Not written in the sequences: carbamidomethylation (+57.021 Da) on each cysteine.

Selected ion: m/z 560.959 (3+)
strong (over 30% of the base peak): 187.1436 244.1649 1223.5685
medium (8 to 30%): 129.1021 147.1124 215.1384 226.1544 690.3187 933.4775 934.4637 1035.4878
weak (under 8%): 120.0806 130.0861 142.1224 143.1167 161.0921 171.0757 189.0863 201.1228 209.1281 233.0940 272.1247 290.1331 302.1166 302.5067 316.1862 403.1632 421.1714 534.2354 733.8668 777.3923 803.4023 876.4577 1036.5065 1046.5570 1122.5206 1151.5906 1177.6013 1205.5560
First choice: TITSTMLGVFRDDPK
Est. probability: 99%
Could also be: none close
Modified residues: none
Formula: C73H121N19O24S
Monoisotopic mass: 1679.8553 Da
Share of listed intensity explained: 71%
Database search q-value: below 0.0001
Source protein: GTP cyclohydrolase 1 (100121765, A0A7M7TD10)
Protein positions: 234-248
Neutral mass: 1679.855 Da
Fragment assignments:
147.11,y(1)
244.16,y(2)
777.39,y(6)
876.46,y(7)
933.48,y(8)
1046.56,y(9)
1177.60,y(10)
733.87,y(13)(2+)
215.14,b(2)
316.19,b(3)
129.10,y(1)-H2O
130.09,y(1)-NH3
226.15,y(2)-H2O
187.14,a(2)
161.09,int TS-CO
171.08,int TS-H2O
189.09,int TS
233.09,int TM
272.12,int TST-H2O
290.13,int TST
421.17,int TSTM
120.08,immonium F

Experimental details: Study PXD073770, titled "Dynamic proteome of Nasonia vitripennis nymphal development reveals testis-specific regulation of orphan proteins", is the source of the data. Origin (species): Nasonia vitripennis. Digested with trypsin. Instrument for these spectra: Q Exactive HF.